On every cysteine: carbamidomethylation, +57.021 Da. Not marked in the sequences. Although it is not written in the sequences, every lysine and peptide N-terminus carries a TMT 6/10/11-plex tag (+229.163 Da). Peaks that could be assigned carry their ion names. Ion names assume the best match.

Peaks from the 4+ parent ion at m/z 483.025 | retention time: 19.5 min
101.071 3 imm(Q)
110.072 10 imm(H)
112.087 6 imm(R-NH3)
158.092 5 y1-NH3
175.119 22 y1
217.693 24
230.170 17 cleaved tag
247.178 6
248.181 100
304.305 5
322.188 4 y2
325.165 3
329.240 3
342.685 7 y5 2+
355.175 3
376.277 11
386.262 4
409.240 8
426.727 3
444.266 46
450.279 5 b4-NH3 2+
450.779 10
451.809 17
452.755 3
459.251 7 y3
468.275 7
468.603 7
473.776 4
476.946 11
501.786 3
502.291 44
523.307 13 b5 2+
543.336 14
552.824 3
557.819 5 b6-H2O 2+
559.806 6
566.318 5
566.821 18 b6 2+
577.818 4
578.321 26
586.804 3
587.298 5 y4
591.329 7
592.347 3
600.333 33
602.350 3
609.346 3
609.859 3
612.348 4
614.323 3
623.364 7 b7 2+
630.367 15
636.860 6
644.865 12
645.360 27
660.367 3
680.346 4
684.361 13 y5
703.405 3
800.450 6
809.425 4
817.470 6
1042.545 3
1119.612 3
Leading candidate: KNNTESLPQHFR
P(correct): 0.99
Calculated monoisotopic mass: 1928.0634 Da; Intensity explained: 22%; Bond coverage: 7 of 11; Order taken from the database: K1-E5

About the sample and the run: Sample origin: Rattus norvegicus. Conditions of this sample: material: adenohypophysis; multiplexed conditions: negative control and GnRH (gonadorelin) treated. Digestion of the proteins employed trypsin. The spectra come from Q Exactive HF, and fragmentation was by HCD.